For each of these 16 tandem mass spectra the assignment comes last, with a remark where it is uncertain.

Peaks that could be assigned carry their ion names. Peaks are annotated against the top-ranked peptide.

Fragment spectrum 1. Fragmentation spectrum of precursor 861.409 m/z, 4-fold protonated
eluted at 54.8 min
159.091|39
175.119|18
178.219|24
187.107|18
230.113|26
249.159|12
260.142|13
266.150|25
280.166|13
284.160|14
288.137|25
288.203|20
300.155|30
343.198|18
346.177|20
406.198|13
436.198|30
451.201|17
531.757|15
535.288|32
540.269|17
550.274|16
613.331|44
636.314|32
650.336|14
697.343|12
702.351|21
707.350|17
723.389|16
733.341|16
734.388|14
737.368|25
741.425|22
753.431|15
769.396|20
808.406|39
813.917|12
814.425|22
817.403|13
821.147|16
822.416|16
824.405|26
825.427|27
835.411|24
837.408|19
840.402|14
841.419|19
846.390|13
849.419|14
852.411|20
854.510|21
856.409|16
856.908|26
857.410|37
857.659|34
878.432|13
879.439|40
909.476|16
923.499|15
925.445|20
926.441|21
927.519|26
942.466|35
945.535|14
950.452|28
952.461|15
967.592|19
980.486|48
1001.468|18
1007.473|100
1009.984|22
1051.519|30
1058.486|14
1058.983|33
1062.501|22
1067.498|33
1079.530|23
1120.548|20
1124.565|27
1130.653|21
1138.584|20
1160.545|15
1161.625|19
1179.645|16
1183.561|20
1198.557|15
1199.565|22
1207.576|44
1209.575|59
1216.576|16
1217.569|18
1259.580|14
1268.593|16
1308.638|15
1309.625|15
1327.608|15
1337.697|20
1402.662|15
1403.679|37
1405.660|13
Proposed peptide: unassigned

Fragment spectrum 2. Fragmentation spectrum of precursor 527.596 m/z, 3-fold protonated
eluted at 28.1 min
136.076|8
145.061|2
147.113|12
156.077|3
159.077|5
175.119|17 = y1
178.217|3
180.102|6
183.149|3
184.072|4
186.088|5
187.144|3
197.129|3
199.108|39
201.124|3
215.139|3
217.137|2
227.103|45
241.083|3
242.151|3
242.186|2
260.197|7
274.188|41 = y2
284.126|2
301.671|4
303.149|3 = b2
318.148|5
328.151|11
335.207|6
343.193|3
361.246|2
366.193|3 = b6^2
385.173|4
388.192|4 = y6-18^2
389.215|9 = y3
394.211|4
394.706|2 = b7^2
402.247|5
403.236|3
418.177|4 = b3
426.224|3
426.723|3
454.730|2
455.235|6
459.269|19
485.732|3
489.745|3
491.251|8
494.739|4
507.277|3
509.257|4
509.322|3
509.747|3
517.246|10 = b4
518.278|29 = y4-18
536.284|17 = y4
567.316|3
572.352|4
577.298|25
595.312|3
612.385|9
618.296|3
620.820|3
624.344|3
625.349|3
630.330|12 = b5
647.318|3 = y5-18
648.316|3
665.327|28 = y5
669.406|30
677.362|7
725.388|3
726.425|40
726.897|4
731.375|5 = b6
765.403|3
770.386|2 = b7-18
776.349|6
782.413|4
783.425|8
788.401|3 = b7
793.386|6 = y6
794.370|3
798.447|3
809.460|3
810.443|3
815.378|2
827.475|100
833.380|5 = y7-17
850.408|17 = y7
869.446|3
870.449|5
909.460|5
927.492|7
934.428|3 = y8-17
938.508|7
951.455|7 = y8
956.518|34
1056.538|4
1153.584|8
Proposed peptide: C(+57.02)K(+14.02)DVLTGQEFDVR
Probability: 75%
Runners-up: C(+57.02)KD(+14.02)VLTGQEFDVR, probability 10%
Too few site-determining ions to place the modification firmly.

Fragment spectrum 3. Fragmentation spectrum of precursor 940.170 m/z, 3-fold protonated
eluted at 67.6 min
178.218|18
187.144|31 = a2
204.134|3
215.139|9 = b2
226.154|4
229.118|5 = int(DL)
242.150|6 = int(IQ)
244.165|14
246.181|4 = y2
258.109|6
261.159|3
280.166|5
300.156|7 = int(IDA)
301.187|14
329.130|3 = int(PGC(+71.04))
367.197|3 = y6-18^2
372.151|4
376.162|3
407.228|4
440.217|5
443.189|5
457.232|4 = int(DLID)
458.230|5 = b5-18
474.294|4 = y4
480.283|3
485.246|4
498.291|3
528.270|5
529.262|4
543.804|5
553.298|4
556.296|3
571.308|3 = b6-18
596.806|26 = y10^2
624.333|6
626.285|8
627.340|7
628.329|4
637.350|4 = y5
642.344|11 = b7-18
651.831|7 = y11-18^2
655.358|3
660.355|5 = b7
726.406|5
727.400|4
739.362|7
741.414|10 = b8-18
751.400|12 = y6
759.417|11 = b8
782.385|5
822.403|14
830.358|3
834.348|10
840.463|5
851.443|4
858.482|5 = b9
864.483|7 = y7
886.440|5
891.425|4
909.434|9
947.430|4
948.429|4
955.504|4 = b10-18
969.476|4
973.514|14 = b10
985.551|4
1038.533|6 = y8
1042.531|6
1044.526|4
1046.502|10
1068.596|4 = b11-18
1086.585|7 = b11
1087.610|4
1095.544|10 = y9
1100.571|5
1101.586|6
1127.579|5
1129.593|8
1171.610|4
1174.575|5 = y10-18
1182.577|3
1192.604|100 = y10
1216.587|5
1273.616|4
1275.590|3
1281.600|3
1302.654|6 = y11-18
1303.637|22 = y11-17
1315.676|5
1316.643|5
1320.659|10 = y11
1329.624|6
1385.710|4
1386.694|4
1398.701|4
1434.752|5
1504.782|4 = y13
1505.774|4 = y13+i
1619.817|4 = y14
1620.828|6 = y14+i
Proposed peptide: TISSSLAVVDLIDAIQPGC(+71.04)INYDLVK
Probability: 90%
Runners-up: none
Modifications: propionamide on C19; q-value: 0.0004

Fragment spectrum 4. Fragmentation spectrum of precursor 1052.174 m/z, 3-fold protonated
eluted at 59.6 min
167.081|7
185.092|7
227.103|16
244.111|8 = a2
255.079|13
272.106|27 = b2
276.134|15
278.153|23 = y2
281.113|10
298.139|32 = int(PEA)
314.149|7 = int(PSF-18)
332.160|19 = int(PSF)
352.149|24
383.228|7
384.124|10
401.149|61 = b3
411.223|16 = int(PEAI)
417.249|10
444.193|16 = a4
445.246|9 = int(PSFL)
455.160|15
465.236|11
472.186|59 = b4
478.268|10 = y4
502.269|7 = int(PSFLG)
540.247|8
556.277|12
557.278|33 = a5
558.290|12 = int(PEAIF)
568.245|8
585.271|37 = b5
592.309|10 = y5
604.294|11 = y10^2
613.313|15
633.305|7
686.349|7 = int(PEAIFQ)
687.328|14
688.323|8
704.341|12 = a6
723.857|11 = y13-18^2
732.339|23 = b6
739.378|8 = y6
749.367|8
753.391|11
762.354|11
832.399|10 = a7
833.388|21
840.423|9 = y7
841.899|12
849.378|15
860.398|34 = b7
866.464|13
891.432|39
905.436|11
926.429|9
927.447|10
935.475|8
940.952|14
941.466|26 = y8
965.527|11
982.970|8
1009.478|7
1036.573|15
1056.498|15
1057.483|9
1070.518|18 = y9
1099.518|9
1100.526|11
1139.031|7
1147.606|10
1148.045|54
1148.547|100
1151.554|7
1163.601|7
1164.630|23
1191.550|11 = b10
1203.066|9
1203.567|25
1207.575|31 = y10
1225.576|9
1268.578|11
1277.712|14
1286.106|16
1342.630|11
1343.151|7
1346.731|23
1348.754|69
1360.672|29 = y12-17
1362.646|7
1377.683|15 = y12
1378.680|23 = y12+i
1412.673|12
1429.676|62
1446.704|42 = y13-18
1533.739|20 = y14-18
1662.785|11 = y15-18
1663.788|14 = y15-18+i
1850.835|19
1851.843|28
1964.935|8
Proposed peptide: C(+71.04)PEAIFQPSFLGIESSGIHETTFNSIMK
Probability: 75%
Runners-up: none

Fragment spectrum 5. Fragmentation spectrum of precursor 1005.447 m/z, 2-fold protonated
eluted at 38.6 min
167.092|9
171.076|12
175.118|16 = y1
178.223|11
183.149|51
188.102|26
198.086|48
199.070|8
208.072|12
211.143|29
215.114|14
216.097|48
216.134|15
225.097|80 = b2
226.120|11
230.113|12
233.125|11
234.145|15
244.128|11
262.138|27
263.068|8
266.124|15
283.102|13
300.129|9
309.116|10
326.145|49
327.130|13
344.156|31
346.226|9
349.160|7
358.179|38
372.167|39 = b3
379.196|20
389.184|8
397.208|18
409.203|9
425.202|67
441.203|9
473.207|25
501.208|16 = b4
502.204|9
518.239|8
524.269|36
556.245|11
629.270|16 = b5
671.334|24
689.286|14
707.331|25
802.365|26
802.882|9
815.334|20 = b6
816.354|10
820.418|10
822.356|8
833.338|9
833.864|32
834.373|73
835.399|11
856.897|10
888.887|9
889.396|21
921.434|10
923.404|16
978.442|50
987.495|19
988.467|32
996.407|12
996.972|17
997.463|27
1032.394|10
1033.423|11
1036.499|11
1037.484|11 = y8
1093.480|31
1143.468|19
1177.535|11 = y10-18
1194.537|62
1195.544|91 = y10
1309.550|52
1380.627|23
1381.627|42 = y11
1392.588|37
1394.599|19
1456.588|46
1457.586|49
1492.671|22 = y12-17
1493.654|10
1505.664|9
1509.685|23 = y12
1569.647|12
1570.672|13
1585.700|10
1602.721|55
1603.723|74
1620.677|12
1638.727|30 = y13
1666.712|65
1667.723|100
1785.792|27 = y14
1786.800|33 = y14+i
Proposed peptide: SHFEQWGTLT(+27.99)DC(+57.02)VVM(+15.99)R
Probability: 30%
Runners-up: SHFEQWGT(+27.99)LTDC(+57.02)VVM(+15.99)R, probability 5%
Too few site-determining ions to place the modification firmly.

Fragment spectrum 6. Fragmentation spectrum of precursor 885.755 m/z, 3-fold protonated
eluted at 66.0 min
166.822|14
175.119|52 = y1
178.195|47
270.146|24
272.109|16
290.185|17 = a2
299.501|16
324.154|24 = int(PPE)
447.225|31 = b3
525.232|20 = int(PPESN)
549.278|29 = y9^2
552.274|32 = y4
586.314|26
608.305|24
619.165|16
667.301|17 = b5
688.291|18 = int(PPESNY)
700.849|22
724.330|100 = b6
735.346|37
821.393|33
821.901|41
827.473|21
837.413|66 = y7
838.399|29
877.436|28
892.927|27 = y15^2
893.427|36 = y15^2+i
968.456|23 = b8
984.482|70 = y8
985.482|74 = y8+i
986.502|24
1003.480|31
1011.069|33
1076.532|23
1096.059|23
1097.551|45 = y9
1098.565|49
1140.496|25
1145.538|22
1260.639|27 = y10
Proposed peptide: (+57.02)-LFEYGGFPPESNYLFLGDYVDR
Probability: 35%
Runners-up: LFE(+57.02)YGGFPPESNYLFLGDYVDR, probability 30%
Too few site-determining ions to place the modification firmly.

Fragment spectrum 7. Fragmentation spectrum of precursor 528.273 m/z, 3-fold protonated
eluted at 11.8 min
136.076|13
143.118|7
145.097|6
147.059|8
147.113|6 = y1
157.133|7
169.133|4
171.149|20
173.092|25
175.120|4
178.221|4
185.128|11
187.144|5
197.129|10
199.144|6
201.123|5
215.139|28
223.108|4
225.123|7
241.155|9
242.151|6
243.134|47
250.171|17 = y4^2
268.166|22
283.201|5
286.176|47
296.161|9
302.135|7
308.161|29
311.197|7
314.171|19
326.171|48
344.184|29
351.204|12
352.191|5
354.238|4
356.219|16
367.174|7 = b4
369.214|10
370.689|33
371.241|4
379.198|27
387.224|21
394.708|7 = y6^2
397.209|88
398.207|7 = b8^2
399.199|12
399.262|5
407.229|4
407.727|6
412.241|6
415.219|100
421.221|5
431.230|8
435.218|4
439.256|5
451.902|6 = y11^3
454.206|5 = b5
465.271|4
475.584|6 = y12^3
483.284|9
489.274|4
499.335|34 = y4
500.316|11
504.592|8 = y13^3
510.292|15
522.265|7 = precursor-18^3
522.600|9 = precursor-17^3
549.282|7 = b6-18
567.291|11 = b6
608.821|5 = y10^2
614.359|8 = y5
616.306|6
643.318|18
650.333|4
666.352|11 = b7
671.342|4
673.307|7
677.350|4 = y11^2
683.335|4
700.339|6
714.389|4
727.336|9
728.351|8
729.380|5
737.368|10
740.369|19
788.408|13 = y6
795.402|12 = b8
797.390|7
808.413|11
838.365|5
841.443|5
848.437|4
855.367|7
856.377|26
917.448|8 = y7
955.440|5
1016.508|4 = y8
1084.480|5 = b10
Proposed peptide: ASAHSIVEC(+71.04)DPVRK
Probability: 40%
Runners-up: none

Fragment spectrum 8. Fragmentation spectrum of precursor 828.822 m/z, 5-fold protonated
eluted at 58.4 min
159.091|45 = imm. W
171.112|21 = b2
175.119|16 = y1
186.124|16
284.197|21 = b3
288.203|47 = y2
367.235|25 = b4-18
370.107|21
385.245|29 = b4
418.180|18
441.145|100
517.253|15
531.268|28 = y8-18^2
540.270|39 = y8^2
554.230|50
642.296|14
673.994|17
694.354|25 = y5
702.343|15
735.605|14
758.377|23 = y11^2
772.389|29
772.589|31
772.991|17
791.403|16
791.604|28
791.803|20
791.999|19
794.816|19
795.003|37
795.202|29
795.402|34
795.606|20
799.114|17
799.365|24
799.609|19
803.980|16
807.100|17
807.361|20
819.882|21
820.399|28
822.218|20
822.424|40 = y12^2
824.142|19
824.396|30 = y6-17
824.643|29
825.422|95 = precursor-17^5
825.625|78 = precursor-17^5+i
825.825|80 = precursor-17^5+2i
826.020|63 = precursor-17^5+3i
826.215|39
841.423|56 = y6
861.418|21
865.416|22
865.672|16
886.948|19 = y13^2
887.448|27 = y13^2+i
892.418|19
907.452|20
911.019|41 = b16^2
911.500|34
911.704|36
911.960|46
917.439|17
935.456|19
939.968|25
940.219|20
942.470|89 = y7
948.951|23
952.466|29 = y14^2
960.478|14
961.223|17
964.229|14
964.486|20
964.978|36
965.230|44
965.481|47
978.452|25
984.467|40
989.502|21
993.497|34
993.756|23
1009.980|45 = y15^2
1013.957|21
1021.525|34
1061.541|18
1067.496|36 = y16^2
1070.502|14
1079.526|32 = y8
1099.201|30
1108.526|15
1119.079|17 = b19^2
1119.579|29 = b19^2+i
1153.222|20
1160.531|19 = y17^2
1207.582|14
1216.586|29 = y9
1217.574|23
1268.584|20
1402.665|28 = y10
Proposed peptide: GILTLKYPIEH(+57.02)GIITNWDDMEKIWHHTFYNELR
Probability: 45%
Runners-up: GILTLKYPIE(+57.02)HGIITNWDDMEKIWHHTFYNELR, probability 25%; GILTLK(+57.02)YPIEHGIITNWDDMEKIWHHTFYNELR, probability 5%
Too few site-determining ions to place the modification firmly.

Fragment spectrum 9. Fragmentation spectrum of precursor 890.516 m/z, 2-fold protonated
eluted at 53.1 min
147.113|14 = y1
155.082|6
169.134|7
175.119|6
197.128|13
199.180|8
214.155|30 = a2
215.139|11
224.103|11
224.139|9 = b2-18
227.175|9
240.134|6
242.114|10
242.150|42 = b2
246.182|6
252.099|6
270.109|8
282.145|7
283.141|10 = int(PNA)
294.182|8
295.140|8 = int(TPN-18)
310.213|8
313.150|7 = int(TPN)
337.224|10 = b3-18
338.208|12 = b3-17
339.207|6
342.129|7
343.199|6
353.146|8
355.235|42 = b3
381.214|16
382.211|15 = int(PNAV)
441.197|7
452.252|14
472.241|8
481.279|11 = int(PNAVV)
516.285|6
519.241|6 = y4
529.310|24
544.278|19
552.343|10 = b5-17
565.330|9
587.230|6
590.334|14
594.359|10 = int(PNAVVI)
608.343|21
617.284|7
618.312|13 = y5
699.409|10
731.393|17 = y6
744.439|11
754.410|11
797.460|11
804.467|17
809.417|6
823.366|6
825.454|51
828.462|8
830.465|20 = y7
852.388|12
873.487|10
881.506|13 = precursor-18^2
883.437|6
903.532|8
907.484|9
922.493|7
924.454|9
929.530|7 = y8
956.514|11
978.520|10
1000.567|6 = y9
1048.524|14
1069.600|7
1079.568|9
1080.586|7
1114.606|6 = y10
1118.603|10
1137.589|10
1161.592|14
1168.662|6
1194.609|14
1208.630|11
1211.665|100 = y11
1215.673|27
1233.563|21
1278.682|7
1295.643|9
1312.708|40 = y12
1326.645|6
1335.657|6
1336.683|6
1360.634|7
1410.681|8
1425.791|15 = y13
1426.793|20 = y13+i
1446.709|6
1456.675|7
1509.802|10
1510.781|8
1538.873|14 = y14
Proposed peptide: QLLLTPNAVVIVED(+57.02)AK
Probability: 40%
Runners-up: QLLLTPNAVVIVE(+57.02)DAK, probability 35%
Too few site-determining ions to place the modification firmly.

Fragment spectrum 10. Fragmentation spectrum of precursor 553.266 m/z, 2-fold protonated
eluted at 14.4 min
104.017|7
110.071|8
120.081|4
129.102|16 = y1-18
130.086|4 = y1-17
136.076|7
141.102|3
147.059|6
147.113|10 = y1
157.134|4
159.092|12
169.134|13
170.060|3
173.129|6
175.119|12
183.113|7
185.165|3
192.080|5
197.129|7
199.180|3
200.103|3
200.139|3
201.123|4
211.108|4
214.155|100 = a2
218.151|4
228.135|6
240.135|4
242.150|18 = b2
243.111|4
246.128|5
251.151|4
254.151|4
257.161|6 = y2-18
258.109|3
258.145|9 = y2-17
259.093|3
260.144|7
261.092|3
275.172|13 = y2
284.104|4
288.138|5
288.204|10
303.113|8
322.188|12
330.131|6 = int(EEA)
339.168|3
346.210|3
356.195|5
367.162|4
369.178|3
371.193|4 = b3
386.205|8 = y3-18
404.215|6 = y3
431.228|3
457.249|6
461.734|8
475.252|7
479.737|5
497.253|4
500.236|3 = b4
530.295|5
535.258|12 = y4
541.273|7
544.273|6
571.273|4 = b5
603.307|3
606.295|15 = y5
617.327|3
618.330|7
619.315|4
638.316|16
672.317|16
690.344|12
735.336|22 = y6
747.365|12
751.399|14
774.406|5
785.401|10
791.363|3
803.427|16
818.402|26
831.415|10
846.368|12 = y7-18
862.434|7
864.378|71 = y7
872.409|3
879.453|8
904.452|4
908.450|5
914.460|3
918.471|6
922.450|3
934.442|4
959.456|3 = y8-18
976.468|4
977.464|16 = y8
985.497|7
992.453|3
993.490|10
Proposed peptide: (+57.02)-ALEEAMEQK
Probability: 85%
Runners-up: none
Modifications: carbamidomethylation on the N-terminus; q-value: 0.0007

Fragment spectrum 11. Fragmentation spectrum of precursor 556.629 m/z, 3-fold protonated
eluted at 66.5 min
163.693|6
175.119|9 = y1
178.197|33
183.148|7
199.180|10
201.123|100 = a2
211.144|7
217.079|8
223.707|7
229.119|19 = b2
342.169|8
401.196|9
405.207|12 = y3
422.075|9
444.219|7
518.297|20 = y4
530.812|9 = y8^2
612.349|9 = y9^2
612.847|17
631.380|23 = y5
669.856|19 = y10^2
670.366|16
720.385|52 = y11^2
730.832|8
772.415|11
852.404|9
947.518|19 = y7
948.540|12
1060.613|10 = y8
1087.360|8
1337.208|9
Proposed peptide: DLTDYLM(+57.02)KILTER
Probability: 50%
Runners-up: DLTDYLMK(+57.02)ILTER, probability 25%
Too few site-determining ions to place the modification firmly.

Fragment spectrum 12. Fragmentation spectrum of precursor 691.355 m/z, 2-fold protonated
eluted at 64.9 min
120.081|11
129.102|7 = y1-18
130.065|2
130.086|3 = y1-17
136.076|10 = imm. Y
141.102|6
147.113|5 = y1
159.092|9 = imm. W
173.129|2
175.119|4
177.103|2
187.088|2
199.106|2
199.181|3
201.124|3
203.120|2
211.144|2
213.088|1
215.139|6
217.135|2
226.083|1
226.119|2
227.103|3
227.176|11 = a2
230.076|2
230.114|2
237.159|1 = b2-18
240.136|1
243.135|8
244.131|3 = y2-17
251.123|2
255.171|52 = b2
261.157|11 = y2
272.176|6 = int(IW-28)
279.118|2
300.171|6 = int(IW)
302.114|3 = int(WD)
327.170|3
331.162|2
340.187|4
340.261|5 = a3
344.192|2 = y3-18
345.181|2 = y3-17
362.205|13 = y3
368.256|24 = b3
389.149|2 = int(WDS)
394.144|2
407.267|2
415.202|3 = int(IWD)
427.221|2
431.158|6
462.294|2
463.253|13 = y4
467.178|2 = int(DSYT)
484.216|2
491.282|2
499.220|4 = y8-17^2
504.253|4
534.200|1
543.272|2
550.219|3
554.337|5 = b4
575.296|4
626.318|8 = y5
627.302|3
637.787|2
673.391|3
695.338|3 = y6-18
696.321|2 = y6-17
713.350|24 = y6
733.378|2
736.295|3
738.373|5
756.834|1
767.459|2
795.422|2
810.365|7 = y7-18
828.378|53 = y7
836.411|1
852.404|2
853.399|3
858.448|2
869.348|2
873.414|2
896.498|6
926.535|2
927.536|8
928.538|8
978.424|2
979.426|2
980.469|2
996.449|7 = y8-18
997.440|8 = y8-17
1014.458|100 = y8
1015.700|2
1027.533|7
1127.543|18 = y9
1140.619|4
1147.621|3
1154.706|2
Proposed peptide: (+27.99)-LIIWDSYTTNK
Probability: 85%
Runners-up: none
Modifications: formylation on the N-terminus; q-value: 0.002

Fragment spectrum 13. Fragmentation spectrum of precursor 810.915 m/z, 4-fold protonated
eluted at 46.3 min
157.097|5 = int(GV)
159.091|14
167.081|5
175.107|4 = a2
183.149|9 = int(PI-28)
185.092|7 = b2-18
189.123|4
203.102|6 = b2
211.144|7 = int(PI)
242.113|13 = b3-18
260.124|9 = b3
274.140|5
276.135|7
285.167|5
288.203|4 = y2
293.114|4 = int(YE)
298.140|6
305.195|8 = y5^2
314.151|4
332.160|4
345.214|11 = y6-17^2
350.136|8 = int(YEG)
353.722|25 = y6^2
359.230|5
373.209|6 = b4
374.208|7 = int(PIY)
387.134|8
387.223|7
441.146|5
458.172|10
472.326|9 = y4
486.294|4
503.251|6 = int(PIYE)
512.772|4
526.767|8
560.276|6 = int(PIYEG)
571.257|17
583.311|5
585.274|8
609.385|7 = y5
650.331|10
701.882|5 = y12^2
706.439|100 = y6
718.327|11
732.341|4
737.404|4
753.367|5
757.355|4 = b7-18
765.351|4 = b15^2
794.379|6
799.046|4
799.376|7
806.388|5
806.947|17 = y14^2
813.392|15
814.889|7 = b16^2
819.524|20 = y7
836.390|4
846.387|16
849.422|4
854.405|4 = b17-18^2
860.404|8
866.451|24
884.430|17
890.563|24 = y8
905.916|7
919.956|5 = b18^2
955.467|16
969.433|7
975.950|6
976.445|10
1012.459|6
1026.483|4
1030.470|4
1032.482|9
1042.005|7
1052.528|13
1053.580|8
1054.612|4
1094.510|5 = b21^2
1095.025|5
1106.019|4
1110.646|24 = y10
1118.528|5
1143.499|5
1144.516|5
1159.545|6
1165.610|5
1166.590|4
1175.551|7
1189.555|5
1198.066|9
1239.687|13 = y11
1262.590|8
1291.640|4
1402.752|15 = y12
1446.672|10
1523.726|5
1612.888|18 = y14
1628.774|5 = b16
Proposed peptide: TTGIVMD(+57.02)SGDGVTHTVPIYEGYALPHAILR
Probability: 30%
Runners-up: TTGIVM(+57.02)DSGDGVTHTVPIYEGYALPHAILR, probability 20%; TTGIVMDSGDGVTH(+57.02)TVPIYEGYALPHAILR, probability 15%; TTGIVMDSGD(+57.02)GVTHTVPIYEGYALPHAILR, probability 10%
Too few site-determining ions to place the modification firmly.

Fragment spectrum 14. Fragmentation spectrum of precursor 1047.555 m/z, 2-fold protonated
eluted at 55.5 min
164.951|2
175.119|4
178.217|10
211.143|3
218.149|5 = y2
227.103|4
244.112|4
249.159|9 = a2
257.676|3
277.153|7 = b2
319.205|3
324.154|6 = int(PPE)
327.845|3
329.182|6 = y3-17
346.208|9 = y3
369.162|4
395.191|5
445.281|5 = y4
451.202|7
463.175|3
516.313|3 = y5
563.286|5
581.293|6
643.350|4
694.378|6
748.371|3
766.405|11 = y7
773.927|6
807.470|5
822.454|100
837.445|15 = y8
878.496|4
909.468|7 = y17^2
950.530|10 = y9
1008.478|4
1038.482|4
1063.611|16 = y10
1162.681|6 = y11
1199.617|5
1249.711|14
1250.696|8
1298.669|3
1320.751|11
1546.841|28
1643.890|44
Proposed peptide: IYC(+57.02)PPETAVLLASYAVQAK
Probability: 99%
Runners-up: none
Modifications: carbamidomethylation on C3; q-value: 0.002

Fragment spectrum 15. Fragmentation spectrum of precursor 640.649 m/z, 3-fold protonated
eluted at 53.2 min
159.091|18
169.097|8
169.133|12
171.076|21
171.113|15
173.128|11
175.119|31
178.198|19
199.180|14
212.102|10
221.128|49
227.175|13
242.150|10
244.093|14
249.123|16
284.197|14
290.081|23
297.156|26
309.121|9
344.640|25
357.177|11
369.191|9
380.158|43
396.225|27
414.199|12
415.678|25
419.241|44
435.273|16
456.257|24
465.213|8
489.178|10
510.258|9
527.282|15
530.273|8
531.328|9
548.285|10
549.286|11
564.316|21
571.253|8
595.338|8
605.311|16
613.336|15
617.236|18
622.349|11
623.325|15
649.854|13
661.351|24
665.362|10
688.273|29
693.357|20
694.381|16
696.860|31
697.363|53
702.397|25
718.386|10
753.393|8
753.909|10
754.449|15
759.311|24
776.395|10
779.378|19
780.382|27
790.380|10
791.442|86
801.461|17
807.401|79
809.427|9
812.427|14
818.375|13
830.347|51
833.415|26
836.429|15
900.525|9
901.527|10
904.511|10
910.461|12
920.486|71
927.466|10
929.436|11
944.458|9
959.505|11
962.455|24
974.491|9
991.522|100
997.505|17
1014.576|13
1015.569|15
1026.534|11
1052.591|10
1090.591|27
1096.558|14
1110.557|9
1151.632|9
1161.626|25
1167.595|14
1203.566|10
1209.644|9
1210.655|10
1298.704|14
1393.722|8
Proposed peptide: no confident match

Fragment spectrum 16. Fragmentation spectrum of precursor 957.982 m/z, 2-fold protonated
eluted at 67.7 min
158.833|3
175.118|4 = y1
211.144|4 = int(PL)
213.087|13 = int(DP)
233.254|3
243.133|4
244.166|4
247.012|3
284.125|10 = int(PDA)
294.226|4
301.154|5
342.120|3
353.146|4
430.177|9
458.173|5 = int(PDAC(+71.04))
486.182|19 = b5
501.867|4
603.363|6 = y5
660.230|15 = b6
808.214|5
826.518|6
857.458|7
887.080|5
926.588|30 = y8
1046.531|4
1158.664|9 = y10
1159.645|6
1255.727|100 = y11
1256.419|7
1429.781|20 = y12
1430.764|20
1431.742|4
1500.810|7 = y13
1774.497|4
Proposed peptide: SDPDAC(+71.04)PTMPLLAMLLR
Probability: 40%
Runners-up: none

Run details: Sample source (organism): Homo sapiens. Flag immunoprecipitation-mass spectrometry was used to find proteins that interact with CDK4, seeking deubiquitinases that control CDK4 stability. HEK-293T cells were transfected with Flag-tagged CDK4 or an empty Flag vector and the anti-Flag pull-downs were compared. Peptides were produced with trypsin as the protease. The spectra come from Orbitrap Fusion Lumos, and fragmentation was by HCD.